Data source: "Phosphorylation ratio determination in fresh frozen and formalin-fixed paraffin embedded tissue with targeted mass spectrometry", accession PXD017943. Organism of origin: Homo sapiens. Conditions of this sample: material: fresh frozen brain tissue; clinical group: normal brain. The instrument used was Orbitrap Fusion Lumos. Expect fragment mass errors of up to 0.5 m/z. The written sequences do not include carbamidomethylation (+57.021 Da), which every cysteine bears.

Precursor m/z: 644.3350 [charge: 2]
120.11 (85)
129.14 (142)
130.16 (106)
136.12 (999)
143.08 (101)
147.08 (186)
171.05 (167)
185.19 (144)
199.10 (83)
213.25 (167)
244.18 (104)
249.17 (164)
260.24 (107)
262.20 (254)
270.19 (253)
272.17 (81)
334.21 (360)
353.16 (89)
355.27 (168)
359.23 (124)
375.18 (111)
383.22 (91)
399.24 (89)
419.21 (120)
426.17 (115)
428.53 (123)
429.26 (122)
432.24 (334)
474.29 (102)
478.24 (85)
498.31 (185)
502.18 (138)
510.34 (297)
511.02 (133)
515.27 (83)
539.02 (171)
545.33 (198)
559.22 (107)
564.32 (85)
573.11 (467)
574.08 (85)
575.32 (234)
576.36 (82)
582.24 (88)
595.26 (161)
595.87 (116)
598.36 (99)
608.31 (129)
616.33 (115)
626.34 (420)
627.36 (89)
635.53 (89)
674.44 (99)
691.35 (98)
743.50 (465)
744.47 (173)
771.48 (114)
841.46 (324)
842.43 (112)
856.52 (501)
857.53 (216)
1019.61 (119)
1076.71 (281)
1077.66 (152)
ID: no peptide assigned
Observed mass: 1286.655 Da